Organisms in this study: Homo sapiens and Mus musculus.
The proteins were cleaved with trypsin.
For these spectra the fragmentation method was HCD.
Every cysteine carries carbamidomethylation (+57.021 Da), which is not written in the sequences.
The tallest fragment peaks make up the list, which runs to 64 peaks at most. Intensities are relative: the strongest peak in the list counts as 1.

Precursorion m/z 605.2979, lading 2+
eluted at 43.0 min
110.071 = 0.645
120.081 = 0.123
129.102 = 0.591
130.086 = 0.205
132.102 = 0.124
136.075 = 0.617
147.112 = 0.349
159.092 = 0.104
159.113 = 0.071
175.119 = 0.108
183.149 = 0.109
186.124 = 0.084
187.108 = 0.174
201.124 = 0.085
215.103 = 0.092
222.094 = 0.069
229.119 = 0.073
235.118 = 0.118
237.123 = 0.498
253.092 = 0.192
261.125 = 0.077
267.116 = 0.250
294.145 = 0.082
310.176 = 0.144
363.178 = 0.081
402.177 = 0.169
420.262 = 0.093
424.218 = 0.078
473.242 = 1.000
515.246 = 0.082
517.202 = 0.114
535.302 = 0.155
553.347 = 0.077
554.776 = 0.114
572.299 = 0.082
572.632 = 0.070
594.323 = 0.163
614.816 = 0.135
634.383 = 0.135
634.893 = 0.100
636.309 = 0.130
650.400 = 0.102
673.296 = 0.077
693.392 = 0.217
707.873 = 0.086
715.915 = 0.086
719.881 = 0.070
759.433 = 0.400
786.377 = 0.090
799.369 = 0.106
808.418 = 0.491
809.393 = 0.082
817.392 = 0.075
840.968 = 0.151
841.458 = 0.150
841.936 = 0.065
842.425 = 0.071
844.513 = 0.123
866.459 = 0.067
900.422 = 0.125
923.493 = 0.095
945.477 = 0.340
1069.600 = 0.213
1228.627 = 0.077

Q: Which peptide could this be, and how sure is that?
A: TYHDVGLNYK
Match probability: 0.99
Other candidates: nothing close

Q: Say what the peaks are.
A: 147.112: y1 +K, 310.176: y2 +Y, 424.218: y3 +N, 594.323: y5 +GL, 693.392: y6 +V, 808.418: y7 +D, 945.477: y8 +H, 473.242: y8(2+), 554.776: y9(2+) +Y, 402.177: b3 +TYH, 517.202: b4 +D, 673.296: b6 +VG, 786.377: b7 +L, 900.422: b8 +N, 129.102: y1-H2O, 130.086: y1-NH3, 237.123: a2, 187.108: int. DV-CO, 215.103: int. DV, 253.092: int. HD, 110.071: imm H, 136.075: imm Y

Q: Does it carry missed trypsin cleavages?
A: None present.